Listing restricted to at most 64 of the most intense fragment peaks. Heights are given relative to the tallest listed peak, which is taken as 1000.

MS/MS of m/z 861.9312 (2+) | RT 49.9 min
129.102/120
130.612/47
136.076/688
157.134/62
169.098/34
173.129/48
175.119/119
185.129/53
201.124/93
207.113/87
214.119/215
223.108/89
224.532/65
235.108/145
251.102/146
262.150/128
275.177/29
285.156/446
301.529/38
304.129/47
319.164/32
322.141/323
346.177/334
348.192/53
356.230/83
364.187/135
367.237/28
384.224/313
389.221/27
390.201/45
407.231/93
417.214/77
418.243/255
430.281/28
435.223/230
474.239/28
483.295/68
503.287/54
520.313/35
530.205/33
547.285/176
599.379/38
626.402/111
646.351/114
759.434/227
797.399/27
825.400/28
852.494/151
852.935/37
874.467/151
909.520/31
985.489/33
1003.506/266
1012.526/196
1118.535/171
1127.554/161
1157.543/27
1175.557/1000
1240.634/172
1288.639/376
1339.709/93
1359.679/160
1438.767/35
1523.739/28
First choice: LSYALGDEDLVEGVSR
ID confidence: 0.99
Other possibilities: n/a
Modified residues: none
Molecular formula: C74H119N19O28
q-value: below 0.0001
Source protein: Aminotransferase (OGH68_21660, A0ABY6IA23)
Location: 383-398
Protein's organism: Streptomyces peucetius
Stretches of unproven order: L1-S2, G13-V14
Ions assigned: {"136.076": "imm Y", "157.134": "internal AL-CO", "173.129": "a2", "175.119": "y1", "185.129": "internal AL", "201.124": "b2", "207.113": "internal YA-CO", "223.108": "internal SY-CO", "235.108": "internal YA", "251.102": "internal SY", "262.150": "y2", "304.129": "internal SYA-H2O", "322.141": "internal SYA", "346.177": "b3-H2O", "348.192": "internal YAL", "364.187": "b3", "407.231": "a4", "417.214": "b4-H2O", "418.243": "y4", "435.223": "b4", "547.285": "y5", "646.351": "y6", "759.434": "y7", "852.935": "precursor-H2O^2", "874.467": "y8", "985.489": "y9-H2O", "1003.506": "y9", "1118.535": "y10", "1157.543": "y11-H2O", "1175.557": "y11", "1288.639": "y12", "1359.679": "y13"}

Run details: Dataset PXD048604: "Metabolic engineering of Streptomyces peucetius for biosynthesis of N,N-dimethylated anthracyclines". The biological source of the sample is Streptomyces peucetius subsp. caesius. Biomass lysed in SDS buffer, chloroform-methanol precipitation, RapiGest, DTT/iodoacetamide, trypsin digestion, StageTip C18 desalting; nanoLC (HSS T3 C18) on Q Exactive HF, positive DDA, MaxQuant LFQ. Peptides were produced with trypsin as the protease. Measured on Q Exactive HF (HCD).